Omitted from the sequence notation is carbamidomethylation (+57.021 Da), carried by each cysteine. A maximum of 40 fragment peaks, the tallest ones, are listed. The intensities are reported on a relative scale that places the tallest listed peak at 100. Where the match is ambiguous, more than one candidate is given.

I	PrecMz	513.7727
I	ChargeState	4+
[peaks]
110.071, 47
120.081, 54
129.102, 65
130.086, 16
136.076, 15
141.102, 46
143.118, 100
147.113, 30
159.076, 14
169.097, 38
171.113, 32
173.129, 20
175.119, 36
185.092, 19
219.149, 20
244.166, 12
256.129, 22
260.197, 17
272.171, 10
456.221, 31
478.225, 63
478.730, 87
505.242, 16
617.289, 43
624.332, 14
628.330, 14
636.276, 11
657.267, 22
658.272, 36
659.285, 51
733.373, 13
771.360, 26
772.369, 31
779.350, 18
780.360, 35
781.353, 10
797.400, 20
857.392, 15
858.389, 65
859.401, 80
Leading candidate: AVTGLQQEHDKQKAEELK - 0.60
Peak annotations:
immonium H	110.07
y_1-H2O	129.10
y_1-NH3	130.09
a_2	143.12
y_1	147.11
b_2	171.11
a_3	244.17
y_2	260.20
y_12-NH3++	733.37
y_13-NH3++	797.40

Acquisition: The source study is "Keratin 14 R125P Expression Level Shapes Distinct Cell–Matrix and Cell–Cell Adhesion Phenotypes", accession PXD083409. This one is from Homo sapiens. The proteins were cleaved with trypsin. Instrument | Q Exactive HF.